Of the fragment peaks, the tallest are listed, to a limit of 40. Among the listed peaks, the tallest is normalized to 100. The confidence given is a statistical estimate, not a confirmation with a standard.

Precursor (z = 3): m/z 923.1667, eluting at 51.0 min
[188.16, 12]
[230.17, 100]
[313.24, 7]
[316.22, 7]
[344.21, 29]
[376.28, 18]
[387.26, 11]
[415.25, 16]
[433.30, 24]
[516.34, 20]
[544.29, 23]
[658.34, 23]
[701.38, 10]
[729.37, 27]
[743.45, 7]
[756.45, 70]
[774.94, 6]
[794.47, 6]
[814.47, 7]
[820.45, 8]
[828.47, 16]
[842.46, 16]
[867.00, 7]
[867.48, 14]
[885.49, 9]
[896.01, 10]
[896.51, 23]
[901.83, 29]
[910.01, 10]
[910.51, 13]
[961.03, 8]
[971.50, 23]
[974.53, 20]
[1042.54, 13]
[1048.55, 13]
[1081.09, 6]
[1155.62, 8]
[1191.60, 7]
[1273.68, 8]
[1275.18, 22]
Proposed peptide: (+229.16)-NAENAIEALK(+229.16)E(+14.02)YEPE(+14.02)M(+15.99)GK(+229.16)
Confidence in the match: medium, 80%
Not ruled out: (+229.16)-NAENAIEALK(+229.16)E(+14.02)YEP(+15.99)E(+14.02)MGK(+229.16) (very low, 10%)
Positional isomers that this scan does not fully resolve.
Precursor neutral mass: 2766.478 Da
Annotated peaks (best match):
- y1, 376.28
- y2, 433.30
- y5, 820.45
- b1, 344.21
- b2, 415.25
- b3, 544.29
- b4, 658.34
- b5, 729.37
- b6, 842.46
- b7, 971.50
- b8, 1042.54
- b9, 1155.62
- b11++, 828.47
- b12++, 910.01
- b13++, 974.53
- y3-CH4SO, 516.34
- y5-CH4SO, 756.45
- y6-CH4SO, 885.49
- y7-CH4SO, 1048.55
- y8-CH4SO, 1191.60
- a1, 316.22
- a2, 387.26
- a5, 701.38
- p-CH4SO+++, 901.83
- intact tag, 230.17
- b12++ iso1, 910.51

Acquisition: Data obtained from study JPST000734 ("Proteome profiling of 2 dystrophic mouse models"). Sample origin: Mus musculus. Conditions of this sample: strain: C57BL/6 background; material: tibialis anterior muscle; health: mixed: healthy and Duchenne muscular dystrophy models; time: 16 weeks of age; multiplexed genotypes: wild type, mdx, mdx52 (3 mice each); fraction: IEF fraction 71. Proteins were subjected to digestion with trypsin. Acquisition details: instrument Q Exactive, fragmentation HCD.